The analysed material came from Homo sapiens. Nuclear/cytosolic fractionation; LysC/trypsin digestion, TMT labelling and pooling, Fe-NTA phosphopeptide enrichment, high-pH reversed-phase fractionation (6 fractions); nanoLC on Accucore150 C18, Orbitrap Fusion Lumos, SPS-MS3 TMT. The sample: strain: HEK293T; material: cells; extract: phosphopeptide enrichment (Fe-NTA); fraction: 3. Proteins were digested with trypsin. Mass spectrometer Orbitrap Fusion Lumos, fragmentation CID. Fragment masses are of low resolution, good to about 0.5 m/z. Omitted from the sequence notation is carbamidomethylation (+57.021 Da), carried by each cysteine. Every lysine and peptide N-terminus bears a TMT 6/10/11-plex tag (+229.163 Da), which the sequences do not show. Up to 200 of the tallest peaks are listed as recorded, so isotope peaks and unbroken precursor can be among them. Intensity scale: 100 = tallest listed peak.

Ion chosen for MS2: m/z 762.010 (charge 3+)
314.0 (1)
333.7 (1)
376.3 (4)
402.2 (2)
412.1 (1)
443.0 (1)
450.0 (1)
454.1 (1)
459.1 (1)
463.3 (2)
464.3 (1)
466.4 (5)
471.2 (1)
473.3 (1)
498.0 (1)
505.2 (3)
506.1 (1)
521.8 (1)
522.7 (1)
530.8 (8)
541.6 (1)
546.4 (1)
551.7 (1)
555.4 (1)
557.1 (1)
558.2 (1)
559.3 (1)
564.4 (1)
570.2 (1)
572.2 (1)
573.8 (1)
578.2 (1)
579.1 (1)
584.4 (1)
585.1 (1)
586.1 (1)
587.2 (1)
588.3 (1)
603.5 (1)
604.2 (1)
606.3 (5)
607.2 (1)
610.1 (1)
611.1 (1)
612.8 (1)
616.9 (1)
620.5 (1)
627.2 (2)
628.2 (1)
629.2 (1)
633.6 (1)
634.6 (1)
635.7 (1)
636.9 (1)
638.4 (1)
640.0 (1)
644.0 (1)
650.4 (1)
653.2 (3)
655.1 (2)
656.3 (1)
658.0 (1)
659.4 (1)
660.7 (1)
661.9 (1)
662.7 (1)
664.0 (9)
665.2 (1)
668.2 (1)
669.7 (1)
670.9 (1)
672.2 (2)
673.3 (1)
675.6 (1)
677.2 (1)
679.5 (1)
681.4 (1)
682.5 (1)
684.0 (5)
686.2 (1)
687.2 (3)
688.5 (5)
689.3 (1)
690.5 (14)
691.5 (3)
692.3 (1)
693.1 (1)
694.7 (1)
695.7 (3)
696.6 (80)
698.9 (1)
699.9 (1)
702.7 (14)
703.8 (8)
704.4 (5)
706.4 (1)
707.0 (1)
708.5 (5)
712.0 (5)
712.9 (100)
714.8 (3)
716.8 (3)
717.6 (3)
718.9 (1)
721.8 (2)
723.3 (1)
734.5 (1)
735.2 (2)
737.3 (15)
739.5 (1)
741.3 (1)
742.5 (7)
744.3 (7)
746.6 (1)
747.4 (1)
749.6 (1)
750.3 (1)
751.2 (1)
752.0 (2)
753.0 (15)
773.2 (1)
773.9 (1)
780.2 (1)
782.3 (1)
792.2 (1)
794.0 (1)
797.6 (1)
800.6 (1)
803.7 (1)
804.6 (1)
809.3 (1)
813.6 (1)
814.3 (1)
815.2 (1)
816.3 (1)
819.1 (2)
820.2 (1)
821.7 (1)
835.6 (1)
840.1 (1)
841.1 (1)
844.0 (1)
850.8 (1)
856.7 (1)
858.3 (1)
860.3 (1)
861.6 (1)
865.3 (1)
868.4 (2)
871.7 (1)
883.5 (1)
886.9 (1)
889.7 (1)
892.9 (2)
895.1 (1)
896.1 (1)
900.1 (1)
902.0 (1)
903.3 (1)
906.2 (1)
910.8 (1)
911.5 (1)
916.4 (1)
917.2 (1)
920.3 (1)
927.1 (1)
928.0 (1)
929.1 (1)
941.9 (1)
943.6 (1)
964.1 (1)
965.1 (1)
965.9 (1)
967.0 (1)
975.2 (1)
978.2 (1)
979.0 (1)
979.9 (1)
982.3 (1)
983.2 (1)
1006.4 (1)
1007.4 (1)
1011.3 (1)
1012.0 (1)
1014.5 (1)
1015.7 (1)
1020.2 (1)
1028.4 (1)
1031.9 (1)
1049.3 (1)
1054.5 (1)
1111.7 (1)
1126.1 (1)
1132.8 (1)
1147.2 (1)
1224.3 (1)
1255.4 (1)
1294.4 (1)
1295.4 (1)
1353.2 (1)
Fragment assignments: y1 = 376.3 | y4 2+ = 466.4 | y5 2+ = 530.8 | y7 2+ = 653.2 | y8-H2O 2+ = 708.5 | b10-H2O 2+ = 716.8 | y8 2+ = 717.6 | y9-H3PO4 2+ = 752.0 | y11-H3PO4 2+ = 892.9
Assignment: GDS(ph)DS(ph)EEDEPTKK [0.90]
Modifications: phosphorylation on S3 and phosphorylation on S5; Elemental formula: C80[13C]12H151N18[15N]3O41P2; Theoretical neutral mass: 2283.0165 Da; From protein: Proline-rich protein PRCC (PRCC, Q92733); Residues: 155-167; Protein's organism: Homo sapiens; Neutral mass: 2283.008 Da; Residues whose order the peaks leave open: G1-S5, E7-D8, P10-K12